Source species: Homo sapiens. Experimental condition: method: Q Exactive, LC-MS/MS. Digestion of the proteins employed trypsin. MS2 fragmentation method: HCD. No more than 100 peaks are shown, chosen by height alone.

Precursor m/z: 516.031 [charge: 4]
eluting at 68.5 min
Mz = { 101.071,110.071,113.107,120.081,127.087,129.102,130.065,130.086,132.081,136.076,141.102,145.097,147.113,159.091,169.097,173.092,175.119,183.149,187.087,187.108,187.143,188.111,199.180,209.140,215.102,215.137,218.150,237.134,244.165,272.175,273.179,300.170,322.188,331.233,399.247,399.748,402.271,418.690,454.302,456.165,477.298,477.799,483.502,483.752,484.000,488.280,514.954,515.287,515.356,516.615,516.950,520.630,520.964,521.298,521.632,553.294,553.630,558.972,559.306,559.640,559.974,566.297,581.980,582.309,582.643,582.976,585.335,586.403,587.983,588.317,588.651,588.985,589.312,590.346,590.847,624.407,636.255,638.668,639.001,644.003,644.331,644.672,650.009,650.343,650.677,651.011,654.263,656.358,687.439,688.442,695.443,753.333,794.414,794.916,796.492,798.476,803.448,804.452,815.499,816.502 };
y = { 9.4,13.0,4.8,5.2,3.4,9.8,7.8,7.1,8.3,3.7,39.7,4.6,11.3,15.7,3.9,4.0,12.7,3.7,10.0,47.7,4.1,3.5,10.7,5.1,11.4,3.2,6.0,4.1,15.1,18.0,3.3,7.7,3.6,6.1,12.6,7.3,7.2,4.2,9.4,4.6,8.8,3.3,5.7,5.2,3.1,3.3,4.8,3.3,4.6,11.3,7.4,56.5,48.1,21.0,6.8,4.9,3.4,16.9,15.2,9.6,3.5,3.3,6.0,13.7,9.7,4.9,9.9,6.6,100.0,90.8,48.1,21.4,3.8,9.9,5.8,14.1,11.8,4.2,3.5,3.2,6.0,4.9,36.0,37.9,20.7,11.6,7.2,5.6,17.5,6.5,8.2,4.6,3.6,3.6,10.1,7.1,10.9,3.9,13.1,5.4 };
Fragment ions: 175.119: y1 +R; 488.280: y4 +ALE; 585.335: y5 +P; 477.298: y8++ +LVR; 590.346: y10++ +PE; 520.630: y13+++ +SHR; 558.972: y14+++ +N[+0.9840]; 587.983: y15+++ +S; 650.009: y16+++ +W; 300.170: b2 +LW; 272.175: a2; 110.071: imm. H; 159.091: imm. W; 273.179: a2 iso1; 477.799: y8++ iso1; 520.964: y13+++ iso1; 521.298: y13+++ iso2; 521.632: y13+++ iso3; 559.306: y14+++ iso1; 559.640: y14+++ iso2; 559.974: y14+++ iso3; 588.317: y15+++ iso1; 588.651: y15+++ iso2; 588.985: y15+++ iso3; 590.847: y10++ iso1; 650.343: y16+++ iso1; 650.677: y16+++ iso2; 651.011: y16+++ iso3
Call: LWSN[+0.9840]SHRPELVRPALER [98%]
Elemental formula: C91H145N29O26; Theoretical neutral mass: 2060.0916 Da; Intensity explained: 54%; Species: Homo sapiens; Measured neutral mass: 2060.095 Da; Residues the ladder does not order: S5-R7, P8-E9, L10-R12, A14-E16